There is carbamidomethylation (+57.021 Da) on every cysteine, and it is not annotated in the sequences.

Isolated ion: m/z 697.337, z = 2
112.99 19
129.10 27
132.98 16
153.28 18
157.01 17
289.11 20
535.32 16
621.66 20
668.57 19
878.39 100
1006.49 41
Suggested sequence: SSNVKNENTSGTR
Probability: 90%
Mods: none
Calculated monoisotopic mass: 1392.6593 Da
Bond coverage: 3 of 12
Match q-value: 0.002
Fragment matches:
ion	m/z
y8	878.39
y9	1006.49
b3	289.11

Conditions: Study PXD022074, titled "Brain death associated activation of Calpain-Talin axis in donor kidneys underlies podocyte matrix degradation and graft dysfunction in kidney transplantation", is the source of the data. Sample species: Homo sapiens. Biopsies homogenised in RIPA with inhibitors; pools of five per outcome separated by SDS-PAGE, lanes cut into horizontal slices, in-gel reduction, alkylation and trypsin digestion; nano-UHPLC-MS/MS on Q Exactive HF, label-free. Sample conditions: run type: fraction series; material: kidney cortex biopsy, pooled; fraction: gel slice 03. The protease used was trypsin. Data were collected on Q Exactive HF.